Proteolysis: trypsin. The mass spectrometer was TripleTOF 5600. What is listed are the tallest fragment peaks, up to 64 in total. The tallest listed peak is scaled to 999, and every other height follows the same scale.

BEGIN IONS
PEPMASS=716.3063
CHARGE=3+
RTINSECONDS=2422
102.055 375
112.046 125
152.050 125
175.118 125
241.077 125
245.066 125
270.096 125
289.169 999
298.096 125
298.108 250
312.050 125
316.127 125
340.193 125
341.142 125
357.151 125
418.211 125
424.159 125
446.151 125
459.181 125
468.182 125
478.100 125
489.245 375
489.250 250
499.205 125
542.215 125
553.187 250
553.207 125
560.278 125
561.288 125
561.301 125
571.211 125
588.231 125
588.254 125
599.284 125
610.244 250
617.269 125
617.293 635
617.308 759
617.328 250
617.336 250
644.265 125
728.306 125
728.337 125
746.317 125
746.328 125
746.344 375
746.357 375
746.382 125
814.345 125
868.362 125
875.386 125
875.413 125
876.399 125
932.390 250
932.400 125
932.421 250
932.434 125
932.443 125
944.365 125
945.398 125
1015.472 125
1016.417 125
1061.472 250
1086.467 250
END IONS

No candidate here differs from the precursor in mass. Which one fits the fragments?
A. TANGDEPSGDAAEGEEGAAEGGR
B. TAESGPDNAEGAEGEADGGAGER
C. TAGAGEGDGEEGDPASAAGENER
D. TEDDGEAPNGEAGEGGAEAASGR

(A)

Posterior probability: 99%
Labelled peaks:
* 102.055 = imm. E
* 175.118 = y1
* 418.211 = y4
* 459.181 = b5
* 489.245 = y5
* 560.278 = y6
* 571.211 = b6-NH3
* 588.231 = b6
* 599.284 = y7-H2O
* 617.293 = y7
* 728.337 = y8-H2O
* 746.344 = y8
* 875.386 = y9
* 932.400 = y10
* 944.365 = b10